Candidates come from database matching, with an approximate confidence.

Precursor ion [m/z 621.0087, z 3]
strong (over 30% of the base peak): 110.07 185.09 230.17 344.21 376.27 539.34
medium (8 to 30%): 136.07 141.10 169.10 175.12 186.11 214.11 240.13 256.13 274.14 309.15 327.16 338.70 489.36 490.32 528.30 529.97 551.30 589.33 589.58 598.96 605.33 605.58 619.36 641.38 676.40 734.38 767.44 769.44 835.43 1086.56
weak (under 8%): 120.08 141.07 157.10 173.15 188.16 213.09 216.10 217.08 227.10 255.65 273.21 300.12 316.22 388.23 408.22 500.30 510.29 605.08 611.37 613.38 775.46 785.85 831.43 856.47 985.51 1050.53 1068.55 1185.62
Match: [TMT6plex]-NPSLQSETVHYK[TMT6plex] (confidence 99%)
Mods: a TMT 6/10/11-plex tag on the N-terminus and a TMT 6/10/11-plex tag on K12; Chemical formula: C77[13C]8H135N19[15N]2O25; Theoretical neutral mass: 1860.0147 Da; Bonds covered: 10 of 11; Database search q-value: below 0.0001; Residues the ladder does not order: P2-S3
Ions assigned: 376.27 (y1), 539.34 (y2), 676.40 (y3), 338.70 (y3++), 775.46 (y4), 388.23 (y4++), 344.21 (b1), 528.30 (b3), 641.38 (b4), 769.44 (b5), 856.47 (b6), 985.51 (b7), 1086.56 (b8), 1185.62 (b9), 510.29 (b3-H2O), 1068.55 (b8-H2O), 316.22 (a1), 500.30 (a3), 613.38 (a4), 110.07 (imm H), 136.07 (imm Y), 230.17 (tag ion)

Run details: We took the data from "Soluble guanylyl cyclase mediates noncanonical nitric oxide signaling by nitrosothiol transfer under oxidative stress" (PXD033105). The study's record names Mus musculus and Rattus norvegicus. Digestion: trypsin. Recorded on Q Exactive HF.